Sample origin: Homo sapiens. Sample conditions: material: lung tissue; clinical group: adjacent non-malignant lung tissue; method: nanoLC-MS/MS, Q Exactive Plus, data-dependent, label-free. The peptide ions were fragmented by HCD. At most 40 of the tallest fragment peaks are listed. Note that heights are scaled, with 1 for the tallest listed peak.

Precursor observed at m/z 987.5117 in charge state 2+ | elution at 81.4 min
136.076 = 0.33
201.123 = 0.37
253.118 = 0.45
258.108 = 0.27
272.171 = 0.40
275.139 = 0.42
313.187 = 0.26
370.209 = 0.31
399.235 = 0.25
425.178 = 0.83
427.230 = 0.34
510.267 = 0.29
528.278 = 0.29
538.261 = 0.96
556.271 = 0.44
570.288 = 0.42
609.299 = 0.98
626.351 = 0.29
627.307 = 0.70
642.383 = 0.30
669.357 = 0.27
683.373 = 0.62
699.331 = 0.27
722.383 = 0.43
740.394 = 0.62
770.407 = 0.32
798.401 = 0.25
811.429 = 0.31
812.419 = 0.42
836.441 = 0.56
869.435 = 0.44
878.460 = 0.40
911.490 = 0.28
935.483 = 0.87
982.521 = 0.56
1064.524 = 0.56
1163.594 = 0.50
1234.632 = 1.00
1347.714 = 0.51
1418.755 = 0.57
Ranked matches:
1) EAGAGGLAIAVEGPSKAEISF [very likely, 90%]
Chemical formula: C87H140N22O30
Precursor mass error: -0.9 ppm
Precursor neutral mass: 1973.009 Da
Order not fixed by the main ion series: E1-G3, A4-L7, P14-I19, S20-F21
Annotated peaks: 201.123 -> internal IS, 253.118 -> y2, 258.108 -> b3, 313.187 -> internal PSK, 370.209 -> internal GPSK, 425.178 -> b6-H2O, 528.278 -> a7, 538.261 -> b7-H2O, 556.271 -> b7, 609.299 -> b8-H2O, 626.351 -> internal PSKAEI, 627.307 -> b8, 722.383 -> b9-H2O, 740.394 -> b9, 811.429 -> b10, 878.460 -> y8, 935.483 -> y9, 1064.524 -> y10, 1163.594 -> y11, 1234.632 -> y12, 1347.714 -> y13, 1418.755 -> y14